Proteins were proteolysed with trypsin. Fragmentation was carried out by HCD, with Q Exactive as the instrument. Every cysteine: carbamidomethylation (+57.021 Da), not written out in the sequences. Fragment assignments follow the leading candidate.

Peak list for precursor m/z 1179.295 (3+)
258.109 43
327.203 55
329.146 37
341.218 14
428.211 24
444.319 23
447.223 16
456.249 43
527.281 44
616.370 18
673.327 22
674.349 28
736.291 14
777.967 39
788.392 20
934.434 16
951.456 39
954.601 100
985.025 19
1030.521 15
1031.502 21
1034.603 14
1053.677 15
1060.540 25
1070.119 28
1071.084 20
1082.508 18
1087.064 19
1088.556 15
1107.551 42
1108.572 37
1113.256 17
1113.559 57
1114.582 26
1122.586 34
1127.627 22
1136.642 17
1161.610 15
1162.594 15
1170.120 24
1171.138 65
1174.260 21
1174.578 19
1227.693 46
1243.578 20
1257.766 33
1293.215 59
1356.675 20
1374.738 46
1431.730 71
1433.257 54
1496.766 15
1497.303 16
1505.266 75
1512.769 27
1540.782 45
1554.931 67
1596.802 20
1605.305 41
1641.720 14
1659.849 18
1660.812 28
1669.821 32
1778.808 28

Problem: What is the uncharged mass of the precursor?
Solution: 3534.863 Da, obtained as 3 × (m/z − 1.00728).

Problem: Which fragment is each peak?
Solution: {"444.319": "y4", "616.370": "y6", "954.601": "y9", "1053.677": "y10", "1257.766": "y12", "1554.931": "y15", "777.967": "y15++", "1034.603": "y20++", "1070.119": "y21++", "1127.627": "y22++", "1171.138": "y23++", "1227.693": "y24++", "1293.215": "y25++", "1374.738": "y26++", "1431.730": "y27++", "1505.266": "y28++", "1540.782": "y29++", "1605.305": "y30++", "327.203": "b3", "456.249": "b4", "527.281": "b5", "674.349": "b6", "788.392": "b7", "951.456": "b8", "1082.508": "b9", "1659.849": "b31++", "1496.766": "y28-NH3++", "1596.802": "y30-NH3++", "934.434": "b8-NH3", "1031.502": "b19-NH3++", "258.109": "internal QE", "329.146": "internal QEA"}

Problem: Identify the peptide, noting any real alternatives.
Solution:
1. VVQEAFNYMLSDAAQDKAPSLGFVPLKGDILAK (99%)

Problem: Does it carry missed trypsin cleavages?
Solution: Missed cleavages: 2; C-terminal to K17 and K27.

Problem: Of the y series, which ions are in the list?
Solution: y4, y6, y9, y10, y12, y15, y20, y21, y22, y23, y24, y25, y26, y27, y28, y29 and y30.

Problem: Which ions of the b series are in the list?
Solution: b3, b4, b5, b6, b7, b8, b9 and b31.